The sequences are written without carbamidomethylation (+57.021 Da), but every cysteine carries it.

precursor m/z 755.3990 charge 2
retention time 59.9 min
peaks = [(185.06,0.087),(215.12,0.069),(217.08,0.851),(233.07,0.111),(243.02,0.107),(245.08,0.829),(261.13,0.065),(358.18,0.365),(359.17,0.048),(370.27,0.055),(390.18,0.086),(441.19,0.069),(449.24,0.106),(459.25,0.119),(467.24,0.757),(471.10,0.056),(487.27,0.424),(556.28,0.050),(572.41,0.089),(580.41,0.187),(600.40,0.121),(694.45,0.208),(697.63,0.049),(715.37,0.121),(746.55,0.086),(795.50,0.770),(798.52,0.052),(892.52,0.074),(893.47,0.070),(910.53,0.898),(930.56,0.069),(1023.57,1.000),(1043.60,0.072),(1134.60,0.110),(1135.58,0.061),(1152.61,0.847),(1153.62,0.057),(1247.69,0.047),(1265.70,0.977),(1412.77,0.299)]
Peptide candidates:
1) PFLELDTNLPANR[Label:13C(6)15N(4)] - 99%
Modifications: a heavy SILAC label on R13
Chemical formula: C61[13C]6H106N14[15N]4O21
Theoretical neutral mass: 1508.7863 Da
Precursor mass error: -1.9 ppm
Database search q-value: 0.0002
Peaks accounted for: 185.06 [y1]; 370.27 [y3]; 467.24 [y4]; 580.41 [y5]; 694.45 [y6]; 795.50 [y7]; 910.53 [y8]; 1023.57 [y9]; 1152.61 [y10]; 1265.70 [y11]; 1412.77 [y12]; 245.08 [b2]; 358.18 [b3]; 487.27 [b4]; 600.40 [b5]; 715.37 [b6]; 930.56 [b8]; 1043.60 [b9]; 449.24 [y4-H2O]; 892.52 [y8-H2O]; 1134.60 [y10-H2O]; 1247.69 [y11-H2O]; 798.52 [b7-H2O]; 217.08 [a2]; 459.25 [a4]; 572.41 [a5]; 746.55 [precursor-H2O(2+)]; 359.17 [b3 iso1]; 1153.62 [y10 iso1]

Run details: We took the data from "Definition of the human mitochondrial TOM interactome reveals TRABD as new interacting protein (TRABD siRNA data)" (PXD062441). This sample is of Homo sapiens origin. Sample conditions: strain: HEK293 Flp-In T-REx; material: whole cell lysate; medium: SILAC DMEM high glucose with 10% dialyzed FBS; time: 72 h after siRNA transfection; silac mix: TRABD siRNA versus non-targeting siRNA. The protease here was trypsin. Data were collected with HCD fragmentation on Orbitrap Ascend. The fragment scans are low resolution (about ±0.5 m/z).